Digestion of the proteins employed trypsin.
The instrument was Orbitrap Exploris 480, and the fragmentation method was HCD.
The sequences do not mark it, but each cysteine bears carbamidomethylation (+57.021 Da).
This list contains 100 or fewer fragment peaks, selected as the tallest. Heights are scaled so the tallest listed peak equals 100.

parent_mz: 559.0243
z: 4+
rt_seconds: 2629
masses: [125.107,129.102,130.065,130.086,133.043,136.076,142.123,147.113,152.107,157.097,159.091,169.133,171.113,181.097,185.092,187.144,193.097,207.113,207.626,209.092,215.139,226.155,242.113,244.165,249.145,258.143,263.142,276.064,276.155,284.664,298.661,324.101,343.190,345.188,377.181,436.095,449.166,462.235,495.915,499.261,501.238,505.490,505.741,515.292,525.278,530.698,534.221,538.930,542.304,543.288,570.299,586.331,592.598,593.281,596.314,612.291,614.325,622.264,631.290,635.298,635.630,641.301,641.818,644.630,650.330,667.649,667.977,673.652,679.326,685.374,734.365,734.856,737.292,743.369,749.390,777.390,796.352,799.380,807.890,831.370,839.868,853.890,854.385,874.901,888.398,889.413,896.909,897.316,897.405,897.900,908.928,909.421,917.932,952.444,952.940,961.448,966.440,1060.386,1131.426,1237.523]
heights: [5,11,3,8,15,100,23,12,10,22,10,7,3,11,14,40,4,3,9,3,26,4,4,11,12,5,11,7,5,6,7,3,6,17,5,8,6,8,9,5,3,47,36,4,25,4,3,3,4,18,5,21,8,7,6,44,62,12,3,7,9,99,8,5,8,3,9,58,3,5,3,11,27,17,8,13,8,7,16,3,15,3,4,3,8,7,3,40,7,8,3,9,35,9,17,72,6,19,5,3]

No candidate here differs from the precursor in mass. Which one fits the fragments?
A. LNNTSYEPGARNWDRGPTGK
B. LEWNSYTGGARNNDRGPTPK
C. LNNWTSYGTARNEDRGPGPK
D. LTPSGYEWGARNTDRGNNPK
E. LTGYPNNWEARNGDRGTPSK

It is D, LTPSGYEWGARNTDRGNNPK.

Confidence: 0.99
Peak annotations:
y1-H2O: 129.102
y1-NH3: 130.086
imm. Y: 136.076
y1: 147.113
internal PS-CO: 157.097
imm. W: 159.091
internal PS: 185.092
a2: 187.144
b2: 215.139
y2-H2O: 226.155
internal PSG: 242.113
y2: 244.165
y6 2+: 343.190
y13 3+: 495.915
y18 4+: 505.490
y18 4+ iso1: 505.741
internal PSGYE: 534.221
y14 3+: 538.930
y15 3+: 593.281
y16 3+: 612.291
y17 3+: 641.301
y12-NH3 2+: 641.818
y12 2+: 650.330
y18 3+: 673.652
y6: 685.374
y13-H2O 2+: 734.365
y13-NH3 2+: 734.856
y13 2+: 743.369
y14-NH3 2+: 799.380
y14 2+: 807.890
y15 2+: 889.413
y16-H2O 2+: 908.928
y16-NH3 2+: 909.421
y16 2+: 917.932
y17-H2O 2+: 952.444
y17-NH3 2+: 952.940
y17 2+: 961.448